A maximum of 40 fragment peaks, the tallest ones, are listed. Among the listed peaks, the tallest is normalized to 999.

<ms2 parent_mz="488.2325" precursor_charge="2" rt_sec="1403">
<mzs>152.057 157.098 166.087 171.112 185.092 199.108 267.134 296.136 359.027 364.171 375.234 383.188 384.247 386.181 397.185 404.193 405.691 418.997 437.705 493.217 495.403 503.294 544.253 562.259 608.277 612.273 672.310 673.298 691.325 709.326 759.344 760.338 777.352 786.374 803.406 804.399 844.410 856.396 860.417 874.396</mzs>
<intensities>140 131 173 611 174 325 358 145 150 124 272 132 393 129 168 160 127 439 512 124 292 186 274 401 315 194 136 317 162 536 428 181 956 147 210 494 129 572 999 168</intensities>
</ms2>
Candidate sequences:
1. TPSQGTHTF (firm)
PTMs: none | Molecular formula: C42H62N12O15 | Explained intensity: 60% | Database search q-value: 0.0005 | Neutral mass: 974.450 Da | Residues the ladder does not order: S3-Q4, G5-T6
Ions assigned: PS-28 internal at 157.10, y1 at 166.09, a2 at 171.11, PS internal at 185.09, b2 at 199.11, y2 at 267.13, GTH internal at 296.14, y3-18 at 386.18, GTHT internal at 397.19, y3 at 404.19, b8^2+ at 405.69, y8^2+ at 437.71, y5-18 at 544.25, y5 at 562.26, PSQGTH internal at 608.28, y6-18 at 672.31, y6-17 at 673.30, b7 at 709.33, y7-18 at 759.34, y7 at 777.35, y8-18 at 856.40, y8 at 874.40

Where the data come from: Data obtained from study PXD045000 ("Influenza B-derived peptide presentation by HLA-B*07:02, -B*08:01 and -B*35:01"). The sample derives from Homo sapiens. Sample details: strain: C1R.B*35:01; material: B-lymphoblastoid cells; genotype: transfected with HLA-B*35:01; treatment: uninfected; extract: HLA class I peptides immunopurified with W6/32 antibody; fraction: pool 7. No enzymatic digestion preceded the measurement of these peptides. Run on Q Exactive.